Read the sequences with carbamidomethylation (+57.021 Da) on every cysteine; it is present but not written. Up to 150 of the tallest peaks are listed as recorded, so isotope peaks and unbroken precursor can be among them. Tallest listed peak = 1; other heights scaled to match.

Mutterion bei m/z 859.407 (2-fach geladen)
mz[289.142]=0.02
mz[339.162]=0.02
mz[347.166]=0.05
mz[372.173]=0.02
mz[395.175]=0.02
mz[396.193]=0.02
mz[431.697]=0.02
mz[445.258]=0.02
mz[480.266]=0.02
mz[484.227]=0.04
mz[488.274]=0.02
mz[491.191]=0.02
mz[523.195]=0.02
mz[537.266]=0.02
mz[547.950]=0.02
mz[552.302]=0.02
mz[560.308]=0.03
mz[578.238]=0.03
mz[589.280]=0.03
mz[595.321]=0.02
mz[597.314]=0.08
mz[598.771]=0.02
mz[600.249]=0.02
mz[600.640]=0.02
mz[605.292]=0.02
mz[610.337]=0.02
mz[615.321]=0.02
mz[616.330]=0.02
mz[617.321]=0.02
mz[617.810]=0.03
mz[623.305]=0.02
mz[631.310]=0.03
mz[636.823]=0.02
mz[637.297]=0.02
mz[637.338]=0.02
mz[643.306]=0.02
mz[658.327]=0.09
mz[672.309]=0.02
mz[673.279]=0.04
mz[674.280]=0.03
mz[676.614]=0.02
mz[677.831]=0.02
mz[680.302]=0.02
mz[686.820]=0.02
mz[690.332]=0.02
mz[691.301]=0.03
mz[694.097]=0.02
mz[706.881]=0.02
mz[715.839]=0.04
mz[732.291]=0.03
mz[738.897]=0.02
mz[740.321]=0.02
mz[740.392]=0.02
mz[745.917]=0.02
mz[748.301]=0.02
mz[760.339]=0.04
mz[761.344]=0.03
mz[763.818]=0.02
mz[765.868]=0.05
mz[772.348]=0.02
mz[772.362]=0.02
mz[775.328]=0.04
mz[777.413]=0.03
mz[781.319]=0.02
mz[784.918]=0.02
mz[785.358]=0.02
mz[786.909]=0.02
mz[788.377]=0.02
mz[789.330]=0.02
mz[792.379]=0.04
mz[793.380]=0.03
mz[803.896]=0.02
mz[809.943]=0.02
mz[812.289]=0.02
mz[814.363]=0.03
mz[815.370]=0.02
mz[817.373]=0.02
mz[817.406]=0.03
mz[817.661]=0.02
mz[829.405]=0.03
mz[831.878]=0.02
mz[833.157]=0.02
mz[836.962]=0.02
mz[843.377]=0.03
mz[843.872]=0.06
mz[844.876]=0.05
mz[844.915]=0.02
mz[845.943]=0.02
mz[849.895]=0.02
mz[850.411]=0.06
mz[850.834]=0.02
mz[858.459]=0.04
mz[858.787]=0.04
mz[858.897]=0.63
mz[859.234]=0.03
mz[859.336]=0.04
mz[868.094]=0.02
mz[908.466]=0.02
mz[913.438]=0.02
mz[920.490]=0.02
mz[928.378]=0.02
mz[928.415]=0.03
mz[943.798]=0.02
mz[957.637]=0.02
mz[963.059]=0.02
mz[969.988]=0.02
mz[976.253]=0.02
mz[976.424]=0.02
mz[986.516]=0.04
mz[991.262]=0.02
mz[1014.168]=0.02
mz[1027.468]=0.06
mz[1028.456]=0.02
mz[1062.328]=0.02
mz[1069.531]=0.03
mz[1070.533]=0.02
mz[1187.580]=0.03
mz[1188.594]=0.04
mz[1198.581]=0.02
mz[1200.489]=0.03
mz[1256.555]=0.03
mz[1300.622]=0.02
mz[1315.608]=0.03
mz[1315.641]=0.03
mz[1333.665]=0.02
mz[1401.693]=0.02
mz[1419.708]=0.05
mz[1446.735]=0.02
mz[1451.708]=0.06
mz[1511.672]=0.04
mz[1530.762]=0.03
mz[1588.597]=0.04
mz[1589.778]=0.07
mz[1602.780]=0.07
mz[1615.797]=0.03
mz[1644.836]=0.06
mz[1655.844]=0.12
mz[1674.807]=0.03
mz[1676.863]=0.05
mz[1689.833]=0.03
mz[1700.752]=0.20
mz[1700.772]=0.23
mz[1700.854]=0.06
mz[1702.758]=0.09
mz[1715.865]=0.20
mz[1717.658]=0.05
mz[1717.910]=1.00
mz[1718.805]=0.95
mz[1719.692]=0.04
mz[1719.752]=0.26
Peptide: GMVDQNSFLELHGDR [0.90]
PTMs: none | Elemental formula: C72H112N22O25S | Theoretical neutral mass: 1716.7890 Da | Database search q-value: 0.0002 | Protein: Acetyl-coenzyme A carboxylase carboxyl transferase subunit alpha (accA, A0A3M7L618) | Protein positions: 76-90 | Protein's organism: Chryseobacterium nematophagum
Fragment assignments: y3 at 347.166; y4 at 484.227; y5 at 597.314; y8 at 986.516; y9++ at 537.266; y10 at 1187.580; y11 at 1315.641; y11++ at 658.327; y12++ at 715.839; b7 at 732.291; b14++ at 772.348; p-H2O++ at 850.411

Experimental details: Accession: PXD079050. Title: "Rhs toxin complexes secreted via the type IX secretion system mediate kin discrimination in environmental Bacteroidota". The sample analysed here came from Chryseobacterium nematophagum. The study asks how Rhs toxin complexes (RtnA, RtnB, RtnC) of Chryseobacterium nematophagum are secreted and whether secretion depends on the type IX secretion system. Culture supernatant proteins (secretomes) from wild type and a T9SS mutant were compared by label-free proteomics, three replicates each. Recorded for this sample: material: culture supernatant (secreted proteins); time: overnight culture; extract: TCA precipitation. Proteins were cut into peptides with trypsin. Instrument used: timsTOF HT.